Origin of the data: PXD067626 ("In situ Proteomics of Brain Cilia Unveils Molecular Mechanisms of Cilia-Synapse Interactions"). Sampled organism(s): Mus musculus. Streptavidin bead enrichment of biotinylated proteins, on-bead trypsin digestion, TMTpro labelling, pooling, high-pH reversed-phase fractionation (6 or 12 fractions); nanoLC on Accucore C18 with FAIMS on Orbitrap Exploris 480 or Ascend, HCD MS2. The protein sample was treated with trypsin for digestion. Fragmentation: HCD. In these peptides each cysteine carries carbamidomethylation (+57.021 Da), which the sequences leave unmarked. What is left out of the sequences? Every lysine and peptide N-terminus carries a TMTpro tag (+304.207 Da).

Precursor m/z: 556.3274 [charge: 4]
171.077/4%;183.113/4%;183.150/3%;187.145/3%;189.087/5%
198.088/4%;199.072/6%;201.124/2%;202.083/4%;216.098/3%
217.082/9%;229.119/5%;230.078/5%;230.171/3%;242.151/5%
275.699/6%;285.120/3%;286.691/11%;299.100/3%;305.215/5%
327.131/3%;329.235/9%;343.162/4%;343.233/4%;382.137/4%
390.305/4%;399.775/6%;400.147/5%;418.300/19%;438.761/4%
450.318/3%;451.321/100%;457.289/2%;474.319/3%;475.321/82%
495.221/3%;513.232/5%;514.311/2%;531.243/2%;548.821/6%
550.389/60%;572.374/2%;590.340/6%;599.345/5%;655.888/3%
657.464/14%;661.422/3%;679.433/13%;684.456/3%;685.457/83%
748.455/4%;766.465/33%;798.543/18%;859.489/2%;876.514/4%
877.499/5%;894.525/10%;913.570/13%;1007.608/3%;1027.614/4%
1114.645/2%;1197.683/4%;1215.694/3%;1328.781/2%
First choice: IGPILDNSTLQSEVK (firm, 99%)
PTMs: only the fixed ones; Chemical formula: C86[13C]14H170N20[15N]4O31; Precursor mass error: -0.4 ppm; Intensity explained: 84%; Bond coverage: 14 of 14; Protein: Serine/threonine-protein phosphatase 2A 65 kDa regulatory subunit A alpha isoform (Ppp2r1a, Q76MZ3); Protein positions: 547-561; Order taken from the database: none
Fragment annotation: int. ST-H2O = 171.077; int. ST = 189.087; int. QS-H2O = 198.088; int. SE-H2O = 199.072; int. LD-CO = 201.124; int. NS = 202.083; int. QS = 216.098; int. SE = 217.082; int. LD = 229.119; int. DN = 230.078; int. LQ = 242.151; y2^2+ = 275.699; intact tag = 305.215; int. LDN = 343.162; a1 = 390.305; b1 = 418.300; y5-H2O^2+ = 438.761; y1 = 451.321; b2 = 475.321; y2 = 550.389; b3 = 572.374; a4 = 657.464; y3-H2O = 661.422; y3 = 679.433; b4 = 685.457; y4-H2O = 748.455; y4 = 766.465; b5 = 798.543; y5-H2O = 876.514; y5-NH3 = 877.499; y5 = 894.525; b6 = 913.570; y6 = 1007.608; b7 = 1027.614; b8 = 1114.645; b9-H2O = 1197.683; b9 = 1215.694; b10 = 1328.781